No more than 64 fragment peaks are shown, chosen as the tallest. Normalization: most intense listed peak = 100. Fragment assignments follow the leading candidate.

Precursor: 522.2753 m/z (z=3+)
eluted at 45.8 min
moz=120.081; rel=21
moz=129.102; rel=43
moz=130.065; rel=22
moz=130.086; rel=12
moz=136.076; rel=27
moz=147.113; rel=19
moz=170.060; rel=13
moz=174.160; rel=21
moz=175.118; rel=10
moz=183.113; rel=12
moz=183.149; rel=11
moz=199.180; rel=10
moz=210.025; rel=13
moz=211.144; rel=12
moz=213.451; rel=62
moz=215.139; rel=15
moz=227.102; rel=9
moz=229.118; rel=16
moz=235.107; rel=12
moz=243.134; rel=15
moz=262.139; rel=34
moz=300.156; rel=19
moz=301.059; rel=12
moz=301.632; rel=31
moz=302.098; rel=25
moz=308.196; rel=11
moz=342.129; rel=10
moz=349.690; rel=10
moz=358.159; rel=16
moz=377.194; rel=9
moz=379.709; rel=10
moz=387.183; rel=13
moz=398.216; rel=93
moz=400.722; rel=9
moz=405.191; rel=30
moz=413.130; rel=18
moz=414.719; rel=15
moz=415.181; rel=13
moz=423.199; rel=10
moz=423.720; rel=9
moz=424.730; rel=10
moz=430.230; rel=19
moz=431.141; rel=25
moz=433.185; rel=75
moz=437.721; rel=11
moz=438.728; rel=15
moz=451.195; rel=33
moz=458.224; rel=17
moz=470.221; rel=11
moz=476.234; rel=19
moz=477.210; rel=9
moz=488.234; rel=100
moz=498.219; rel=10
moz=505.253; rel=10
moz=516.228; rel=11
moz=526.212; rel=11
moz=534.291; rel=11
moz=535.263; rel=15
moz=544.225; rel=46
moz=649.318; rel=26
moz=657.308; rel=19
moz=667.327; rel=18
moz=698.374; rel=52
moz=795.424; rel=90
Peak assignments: y4 (488.234) | y7++ (398.216) | y7 (795.424) | y6 (698.374) | b5 (544.225) | y1-H2O (129.102) | y2 (262.139) | int(PPLPED) (649.318) | int(EDAD) (431.141) | int(DAD) (302.098) | int(ADL) (300.156) | b6 (657.308) | y1 (147.113) | b3 (358.159) | a2 (215.139) | b2 (243.134) | int(DADL) (415.181) | y1-NH3 (130.086) | y4-H2O (470.221) | int(PPLPE) (534.291) | b5-H2O (526.212) | a5 (516.228) | int(IPP) (308.196) | int(PED) (342.129) | y6++ (349.690)
First choice: IEDADLIPPLPEDK (99%)
Modified residues: none
Chemical formula: C70H113N15O25
Mass error: +0.6 ppm
Bond coverage: 9 of 13
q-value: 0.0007
Precursor neutral mass: 1563.804 Da
Residues the ladder does not order: I1-E2, A4-D5, P9-L10, P11-E12

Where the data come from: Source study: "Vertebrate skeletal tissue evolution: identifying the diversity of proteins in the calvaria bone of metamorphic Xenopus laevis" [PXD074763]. The sample material stems from Xenopus laevis. The enzyme used for digestion was trypsin. Acquired on Q Exactive HF-X with HCD.